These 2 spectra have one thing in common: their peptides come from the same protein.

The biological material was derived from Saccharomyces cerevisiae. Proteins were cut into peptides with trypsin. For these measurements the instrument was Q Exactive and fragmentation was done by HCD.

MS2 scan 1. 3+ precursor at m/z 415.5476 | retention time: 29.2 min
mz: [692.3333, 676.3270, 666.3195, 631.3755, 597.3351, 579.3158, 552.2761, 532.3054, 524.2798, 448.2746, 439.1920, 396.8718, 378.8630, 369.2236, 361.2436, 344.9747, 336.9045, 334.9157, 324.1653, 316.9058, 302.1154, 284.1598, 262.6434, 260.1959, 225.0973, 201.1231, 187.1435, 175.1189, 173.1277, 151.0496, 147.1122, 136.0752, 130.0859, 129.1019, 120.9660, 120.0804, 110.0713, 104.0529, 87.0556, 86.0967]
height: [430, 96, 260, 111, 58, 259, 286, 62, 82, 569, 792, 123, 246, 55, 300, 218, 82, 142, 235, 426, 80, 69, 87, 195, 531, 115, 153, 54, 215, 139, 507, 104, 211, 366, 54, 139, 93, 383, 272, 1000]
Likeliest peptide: SHVDINMSTIK - 0.99
What each peak is: imm L/I at 86.10, b4 at 439.19, y4 at 448.27, b2 at 225.10, y1 at 147.11, imm M at 104.05, y1-18 at 129.10, y3 at 361.24, b5 at 552.28, imm N at 87.06, b6 at 666.32, y5 at 579.32, b3 at 324.17, y1-17 at 130.09, y2 at 260.20, y6-17 at 676.33, imm H at 110.07, a5 at 524.28

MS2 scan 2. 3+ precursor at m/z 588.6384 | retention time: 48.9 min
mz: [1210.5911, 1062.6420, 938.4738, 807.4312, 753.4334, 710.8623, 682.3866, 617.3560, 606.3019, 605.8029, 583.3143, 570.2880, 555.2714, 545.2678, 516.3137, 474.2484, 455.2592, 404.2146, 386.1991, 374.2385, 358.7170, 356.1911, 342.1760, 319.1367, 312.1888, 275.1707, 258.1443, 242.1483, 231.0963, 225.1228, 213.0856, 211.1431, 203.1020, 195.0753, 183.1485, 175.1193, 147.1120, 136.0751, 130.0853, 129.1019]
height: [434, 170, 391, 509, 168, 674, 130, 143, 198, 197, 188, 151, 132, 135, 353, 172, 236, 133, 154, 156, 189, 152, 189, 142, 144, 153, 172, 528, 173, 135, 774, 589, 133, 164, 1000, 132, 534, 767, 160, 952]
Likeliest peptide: ETLPLTYDDVKDLNK - 0.99
What each peak is: y1-18 at 129.10, b2-18 at 213.09, imm Y at 136.08, y12^2+ at 710.86, y1 at 147.11, y10 at 1210.59, y10^2+ isotope at 606.30, y10^2+ at 605.80, y6^2+ at 358.72, b2 at 231.10, y12^3+ at 474.25, y1-17 at 130.09, y3 at 374.24, internal-TLP at 312.19, y5 at 617.36, a2 at 203.10, y9^2+ at 555.27

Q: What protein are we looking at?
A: rRNA biogenesis protein RRP5 (RRP5, Q05022).